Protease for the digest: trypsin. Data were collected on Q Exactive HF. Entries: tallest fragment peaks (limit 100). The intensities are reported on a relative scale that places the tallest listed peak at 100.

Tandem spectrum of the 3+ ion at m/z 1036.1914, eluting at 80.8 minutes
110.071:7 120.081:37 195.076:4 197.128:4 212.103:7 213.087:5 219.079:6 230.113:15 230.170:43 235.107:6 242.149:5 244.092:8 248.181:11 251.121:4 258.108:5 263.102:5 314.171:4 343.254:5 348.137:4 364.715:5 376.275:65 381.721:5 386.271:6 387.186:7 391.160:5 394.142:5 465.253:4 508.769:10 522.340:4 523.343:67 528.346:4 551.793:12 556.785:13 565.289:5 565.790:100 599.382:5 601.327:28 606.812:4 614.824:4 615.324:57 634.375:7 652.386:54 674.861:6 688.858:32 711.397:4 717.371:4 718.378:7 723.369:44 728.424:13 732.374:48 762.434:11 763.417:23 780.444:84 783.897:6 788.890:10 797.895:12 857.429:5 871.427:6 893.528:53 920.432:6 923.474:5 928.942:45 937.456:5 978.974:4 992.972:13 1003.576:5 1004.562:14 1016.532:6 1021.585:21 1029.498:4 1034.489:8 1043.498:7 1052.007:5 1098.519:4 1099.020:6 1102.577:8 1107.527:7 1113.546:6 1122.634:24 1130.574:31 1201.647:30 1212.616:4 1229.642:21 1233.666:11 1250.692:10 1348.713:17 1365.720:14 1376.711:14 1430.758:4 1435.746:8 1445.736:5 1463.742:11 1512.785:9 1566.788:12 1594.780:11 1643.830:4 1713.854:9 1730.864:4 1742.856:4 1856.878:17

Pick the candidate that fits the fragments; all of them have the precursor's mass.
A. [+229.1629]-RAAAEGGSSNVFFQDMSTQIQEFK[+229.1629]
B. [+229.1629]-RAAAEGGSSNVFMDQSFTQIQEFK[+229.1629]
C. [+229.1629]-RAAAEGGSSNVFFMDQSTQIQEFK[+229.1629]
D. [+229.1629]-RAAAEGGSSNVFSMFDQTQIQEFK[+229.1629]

The answer is D, [+229.1629]-RAAAEGGSSNVFSMFDQTQIQEFK[+229.1629].

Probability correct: 99%
Peak annotations: 120.081 [imm(F)]; 212.103 [internal QT-H2O]; 219.079 [internal SM]; 230.113 [internal QT]; 230.170 [whole tag]; 235.107 [internal FS]; 242.149 [internal QI]; 244.092 [internal DQ]; 258.108 [internal QE]; 263.102 [internal FD]; 364.715 [b5++]; 376.275 [y1]; 381.721 [y4-H2O++]; 386.271 [b1]; 391.160 [internal FDQ]; 394.142 [internal MFD]; 465.253 [b8++]; 508.769 [b9++]; 523.343 [y2]; 528.346 [b3]; 556.785 [b10-H2O++]; 565.790 [b10++]; 599.382 [b4]; 606.812 [b11-NH3++]; 615.324 [b11++]; 634.375 [y3-H2O]; 652.386 [y3]; 688.858 [b12++]; 711.397 [b5-NH3]; 723.369 [b13-H2O++]; 728.424 [b5]; 732.374 [b13++]; 762.434 [y4-H2O]; 763.417 [y4-NH3]; 780.444 [y4]; 788.890 [b14-H2O++]; 797.895 [b14++]; 871.427 [b15++]; 893.528 [y5]; 920.432 [b16-NH3++]; 928.942 [b16++]; 992.972 [b17++]; 1003.576 [y6-H2O]; 1004.562 [y6-NH3]; 1016.532 [b9]; 1021.585 [y6]; 1034.489 [b18-H2O++]; 1043.498 [b18++]; 1098.519 [b19-H2O++]; 1099.020 [b19-NH3++]; 1102.577 [a10]; 1107.527 [b19++]; 1113.546 [b10-NH3]; 1122.634 [y7]; 1130.574 [b10]; 1201.647 [a11]; 1212.616 [b11-NH3]; 1229.642 [b11]; 1233.666 [y8-NH3]; 1250.692 [y8]; 1348.713 [a12]; 1365.720 [y9]; 1376.711 [b12]; 1435.746 [a13]; 1445.736 [b13-H2O]; 1463.742 [b13]; 1512.785 [y10]; 1566.788 [a14]; 1594.780 [b14]; 1643.830 [y11]; 1730.864 [y12]; 1856.878 [b16]